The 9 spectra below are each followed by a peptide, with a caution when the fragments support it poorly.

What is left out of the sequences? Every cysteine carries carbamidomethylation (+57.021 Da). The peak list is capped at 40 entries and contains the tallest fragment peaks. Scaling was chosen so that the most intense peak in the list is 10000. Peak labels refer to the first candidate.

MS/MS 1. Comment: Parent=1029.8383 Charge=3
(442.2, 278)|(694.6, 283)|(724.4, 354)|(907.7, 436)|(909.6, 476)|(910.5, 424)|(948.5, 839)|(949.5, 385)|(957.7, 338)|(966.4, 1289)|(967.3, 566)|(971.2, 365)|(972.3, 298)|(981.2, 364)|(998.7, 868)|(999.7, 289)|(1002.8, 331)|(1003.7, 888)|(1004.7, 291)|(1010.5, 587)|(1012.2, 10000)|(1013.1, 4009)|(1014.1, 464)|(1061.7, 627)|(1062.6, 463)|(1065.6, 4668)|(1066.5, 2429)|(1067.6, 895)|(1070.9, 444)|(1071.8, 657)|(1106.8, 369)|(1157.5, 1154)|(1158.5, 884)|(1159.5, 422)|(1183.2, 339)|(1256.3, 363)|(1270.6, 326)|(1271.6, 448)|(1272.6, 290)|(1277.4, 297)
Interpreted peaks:
ion	m/z
y6+	724.4
y9+	1010.5
y10+	1157.5
y11+	1270.6
y18++	1012.2
y19++	1061.7
b11+	1065.6
y18-NH3++	1003.7
b10-H2O+	948.5
b10+ or b19++	966.4
b11+ M+1	1066.5
y10+ M+1	1158.5
Peptide matches:
1. GHQVVASSSLVPN[+0.9840]NDPTLLFTNAGMNQFK: weak
2. GHQVVASSSLVPNN[+0.9840]DPTLLFTNAGMNQFK: very weak
3. GHQVVASSSLVPNNDPTLLFTN[+0.9840]AGMNQFK: very weak
The peaks do not settle the modification site.
Observed mass: 3086.493 Da

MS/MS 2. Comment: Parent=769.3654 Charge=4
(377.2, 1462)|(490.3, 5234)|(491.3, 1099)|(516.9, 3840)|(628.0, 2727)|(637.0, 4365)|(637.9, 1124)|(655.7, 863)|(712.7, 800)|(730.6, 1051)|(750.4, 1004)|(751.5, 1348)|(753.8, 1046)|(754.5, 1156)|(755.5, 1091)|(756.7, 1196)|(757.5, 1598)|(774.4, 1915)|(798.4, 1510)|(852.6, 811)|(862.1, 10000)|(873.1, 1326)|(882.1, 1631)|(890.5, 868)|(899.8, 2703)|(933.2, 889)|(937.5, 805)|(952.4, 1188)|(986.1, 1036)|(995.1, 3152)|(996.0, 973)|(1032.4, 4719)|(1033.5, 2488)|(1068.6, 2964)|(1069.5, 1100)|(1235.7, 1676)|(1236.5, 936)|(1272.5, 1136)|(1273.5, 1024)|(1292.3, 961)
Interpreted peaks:
ion	m/z
y3+	377.2
y4+	490.3
y7+	774.4
y8+	937.5
b18++	995.1
y7-NH3+	757.5
y14-H2O++	798.4
y4+ M+1	491.3
Peptide matches:
1. LGEAGLDYYNHNLDTSPEFYGNIITTR with an M+1 precursor: moderate
2. LGEAGLDYYNHN[+0.9840]LDTSPEFYGNIITTR: very weak
3. LGEAGLDYYN[+0.9840]HNLDTSPEFYGNIITTR: very weak
The extra dalton could be deamidation or an isotope peak.
Observed mass: 3073.432 Da (M+1 peak)

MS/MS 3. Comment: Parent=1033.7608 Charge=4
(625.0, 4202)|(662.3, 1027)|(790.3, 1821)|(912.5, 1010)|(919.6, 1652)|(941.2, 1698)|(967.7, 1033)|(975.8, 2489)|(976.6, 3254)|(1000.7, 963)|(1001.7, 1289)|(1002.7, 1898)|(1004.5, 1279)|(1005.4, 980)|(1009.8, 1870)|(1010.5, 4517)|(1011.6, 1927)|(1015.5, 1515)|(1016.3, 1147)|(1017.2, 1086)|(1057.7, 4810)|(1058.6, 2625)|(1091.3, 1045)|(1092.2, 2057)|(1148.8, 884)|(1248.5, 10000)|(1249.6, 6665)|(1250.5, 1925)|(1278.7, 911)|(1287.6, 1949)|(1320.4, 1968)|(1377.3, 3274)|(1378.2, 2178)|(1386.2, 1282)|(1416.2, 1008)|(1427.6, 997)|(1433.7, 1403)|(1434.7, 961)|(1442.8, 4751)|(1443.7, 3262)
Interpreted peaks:
ion	m/z
y5+	662.3
y6+	790.3
y8+	1004.5
y10+	1248.5
y10++	625.0
y18++	1009.8
y19++	1091.3
b16++	919.6
b18++	1057.7
b25++	1386.2
b26++	1442.8
b25-H2O++	1377.3
b26-H2O++	1433.7
y8+ M+1	1005.4
y10+ M+1	1249.6
Peptide matches:
1. NQHQIFLEPEGLTSNEIYPN[+0.9840]GISTSLPFDVQM[+15.9949]QIVR: moderate
Observed mass: 4131.014 Da

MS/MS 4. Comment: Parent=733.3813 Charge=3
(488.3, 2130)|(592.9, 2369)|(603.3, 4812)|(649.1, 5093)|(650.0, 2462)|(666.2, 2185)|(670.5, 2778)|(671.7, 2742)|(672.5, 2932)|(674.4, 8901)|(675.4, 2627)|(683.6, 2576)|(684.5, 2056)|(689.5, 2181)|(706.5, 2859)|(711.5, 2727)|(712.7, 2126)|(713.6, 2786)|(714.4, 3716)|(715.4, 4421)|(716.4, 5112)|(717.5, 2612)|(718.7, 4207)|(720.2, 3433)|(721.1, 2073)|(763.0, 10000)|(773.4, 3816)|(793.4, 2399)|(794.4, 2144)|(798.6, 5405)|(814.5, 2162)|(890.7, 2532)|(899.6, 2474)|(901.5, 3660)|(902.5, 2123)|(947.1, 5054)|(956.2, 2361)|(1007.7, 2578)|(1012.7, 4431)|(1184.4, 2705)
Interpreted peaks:
ion	m/z
y4+	488.3
y5+	603.3
y6+	674.4
y7+	773.4
y8+	901.5
y17++	1007.7
b10+	1184.4
b10++	592.9
b11++	649.1
b12++	713.6
b13++	763.0
b14++	798.6
b16++	899.6
b17++	956.2
b18++	1012.7
b16-H2O++	890.7
b17-H2O++	947.1
y6+ M+1	675.4
y8+ M+1	902.5
Peptide matches:
1. IAPDLCEE[+14.0157]ELIQVADSLLR: very weak
2. IAPDLCE[+14.0157]EELIQVADSLLR: very weak
3. IAPDLCEEE[+14.0157]LIQVADSLLR: very weak
The peaks do not settle the modification site.
Observed mass: 2197.122 Da

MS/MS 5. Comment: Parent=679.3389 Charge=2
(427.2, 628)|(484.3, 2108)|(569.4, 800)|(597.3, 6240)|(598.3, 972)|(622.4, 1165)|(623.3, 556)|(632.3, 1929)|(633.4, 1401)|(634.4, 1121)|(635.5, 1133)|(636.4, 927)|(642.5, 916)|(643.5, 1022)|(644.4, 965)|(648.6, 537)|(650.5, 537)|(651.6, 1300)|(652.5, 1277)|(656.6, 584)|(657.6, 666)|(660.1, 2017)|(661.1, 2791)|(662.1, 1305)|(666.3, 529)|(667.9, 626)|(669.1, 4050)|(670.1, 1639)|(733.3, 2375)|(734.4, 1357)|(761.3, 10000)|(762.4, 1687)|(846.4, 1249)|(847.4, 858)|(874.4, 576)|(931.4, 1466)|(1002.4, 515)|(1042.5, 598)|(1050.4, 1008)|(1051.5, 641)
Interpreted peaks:
ion	m/z
y6+	761.3
y7+	874.4
y8+	931.4
y9+	1002.4
b4+	427.2
b5+	484.3
b6+	597.3
a6+	569.4
a7+	666.3
b6+ M+1	598.3
y6+ M+1	762.4
Peptide matches:
1. [+42.0106]-LAEAGIPTQMER: weak
Observed mass: 1356.663 Da

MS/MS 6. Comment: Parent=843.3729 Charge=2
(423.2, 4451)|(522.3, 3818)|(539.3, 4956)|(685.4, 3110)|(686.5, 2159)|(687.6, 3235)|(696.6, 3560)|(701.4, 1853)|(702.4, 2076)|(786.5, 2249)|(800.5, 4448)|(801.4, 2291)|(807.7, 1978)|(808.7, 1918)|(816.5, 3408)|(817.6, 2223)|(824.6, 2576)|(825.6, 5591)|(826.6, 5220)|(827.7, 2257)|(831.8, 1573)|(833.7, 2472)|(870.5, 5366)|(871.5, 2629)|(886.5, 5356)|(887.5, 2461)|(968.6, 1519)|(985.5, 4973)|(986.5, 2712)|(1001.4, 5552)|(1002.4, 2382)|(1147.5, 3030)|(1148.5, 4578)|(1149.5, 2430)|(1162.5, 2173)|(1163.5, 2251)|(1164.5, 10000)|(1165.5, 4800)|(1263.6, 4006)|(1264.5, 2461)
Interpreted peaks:
ion	m/z
y4+	539.3
y5+	702.4
y7+	886.5
y8+	1001.4
y9+	1164.5
y10+	1263.6
y11++	696.6
b3+	423.2
b4+	522.3
b5+	685.4
b6+	800.5
b9+	1147.5
b6+ M+1	801.4
y7+ M+1	887.5
y8+ M+1	1002.4
y9+ M+1	1165.5
y10+ M+1	1264.5
Peptide matches:
1. FFQVYDP[+15.9949]AYYDNK: moderate
Observed mass: 1684.731 Da

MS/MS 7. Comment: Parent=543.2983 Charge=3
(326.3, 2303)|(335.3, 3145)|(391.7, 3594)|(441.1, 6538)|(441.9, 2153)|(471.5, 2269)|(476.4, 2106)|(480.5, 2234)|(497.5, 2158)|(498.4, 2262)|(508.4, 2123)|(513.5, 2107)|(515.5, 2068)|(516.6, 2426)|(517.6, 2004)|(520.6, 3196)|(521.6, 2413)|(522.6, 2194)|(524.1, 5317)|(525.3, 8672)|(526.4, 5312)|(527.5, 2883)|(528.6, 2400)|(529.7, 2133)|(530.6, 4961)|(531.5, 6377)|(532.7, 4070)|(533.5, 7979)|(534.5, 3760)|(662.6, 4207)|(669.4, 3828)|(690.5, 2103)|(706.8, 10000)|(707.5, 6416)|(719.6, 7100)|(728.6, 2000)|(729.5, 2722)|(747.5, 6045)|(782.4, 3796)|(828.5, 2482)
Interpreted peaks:
ion	m/z
y4+	476.4
y6+	690.5
y7+	747.5
y9++	480.5
y14++	728.6
b7+	669.4
b8+	782.4
b8++	391.7
b9++	441.1
b11++	520.6
y7-H2O+	729.5
y9-H2O++	471.5
Peptide matches:
1. TAN[+0.9840]GQPVLVGTISIEK: moderate
2. TANGQ[+0.9840]PVLVGTISIEK: very weak
The peaks do not settle the modification site.
Observed mass: 1626.873 Da

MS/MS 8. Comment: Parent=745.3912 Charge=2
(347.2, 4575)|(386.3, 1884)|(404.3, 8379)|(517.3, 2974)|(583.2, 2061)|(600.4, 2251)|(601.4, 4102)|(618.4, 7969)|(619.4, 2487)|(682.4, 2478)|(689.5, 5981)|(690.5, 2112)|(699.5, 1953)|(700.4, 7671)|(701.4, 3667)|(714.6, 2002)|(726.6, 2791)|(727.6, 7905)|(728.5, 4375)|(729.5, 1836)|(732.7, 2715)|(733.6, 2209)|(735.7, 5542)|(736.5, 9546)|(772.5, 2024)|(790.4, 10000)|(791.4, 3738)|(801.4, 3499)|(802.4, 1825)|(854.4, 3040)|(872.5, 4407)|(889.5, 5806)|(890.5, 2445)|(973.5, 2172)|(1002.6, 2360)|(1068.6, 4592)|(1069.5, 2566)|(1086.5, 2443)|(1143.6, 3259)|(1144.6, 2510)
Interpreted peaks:
ion	m/z
y3+	347.2
y4+	404.3
y5+	517.3
y6+	618.4
y7+	689.5
y8+	790.4
y9+	889.5
y10+	1002.6
b6+	601.4
b7+	700.4
b8+	801.4
b9+	872.5
b10+	973.5
b11+	1086.5
b12+	1143.6
y4-H2O+	386.3
y6-H2O+	600.4
y8-H2O+	772.5
b6-H2O+	583.2
b7-H2O+	682.4
b9-H2O+	854.4
b11-H2O+	1068.6
p-H2O++	736.5
y6+ M+1	619.4
y7+ M+1	690.5
b7+ M+1	701.4
y8+ M+1	791.4
b8+ M+1	802.4
y9+ M+1	890.5
b11-H2O+ M+1	1069.5
b12+ M+1	1144.6
Peptide matches:
1. GETQ[+0.9840]ALVTATLGTAR: strong
Formula: C62H108N18O24
Intensity explained: 80%
Observed mass: 1488.768 Da

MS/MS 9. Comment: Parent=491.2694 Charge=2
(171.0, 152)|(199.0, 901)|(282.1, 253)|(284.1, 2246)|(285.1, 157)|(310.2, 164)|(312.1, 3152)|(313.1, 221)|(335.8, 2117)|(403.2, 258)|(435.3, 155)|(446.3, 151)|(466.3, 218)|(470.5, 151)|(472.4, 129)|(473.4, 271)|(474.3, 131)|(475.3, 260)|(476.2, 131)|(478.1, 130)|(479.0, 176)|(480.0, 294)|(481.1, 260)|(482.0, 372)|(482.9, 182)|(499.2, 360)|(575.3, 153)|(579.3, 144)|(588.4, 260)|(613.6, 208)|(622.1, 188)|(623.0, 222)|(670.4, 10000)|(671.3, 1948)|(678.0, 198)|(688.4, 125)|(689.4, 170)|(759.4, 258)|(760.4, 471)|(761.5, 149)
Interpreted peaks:
ion	m/z
y3+	403.2
y6+	670.4
y6++	335.8
b2+	199.0
b3+	312.1
b6+	579.3
a3+	284.1
y6+ M+1	671.3
Peptide matches:
1. [+26.0157]-DGIPAVVER: strong
Intensity explained: 76%
Observed mass: 980.524 Da

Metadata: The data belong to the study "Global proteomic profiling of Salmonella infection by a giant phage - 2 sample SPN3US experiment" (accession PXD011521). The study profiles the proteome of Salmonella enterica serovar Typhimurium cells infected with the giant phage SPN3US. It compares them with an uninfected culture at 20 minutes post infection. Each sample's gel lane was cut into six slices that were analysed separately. Digestion was done with trypsin. Note that the instrument was LTQ Orbitrap Velos. Fragment tolerance: 0.5 m/z.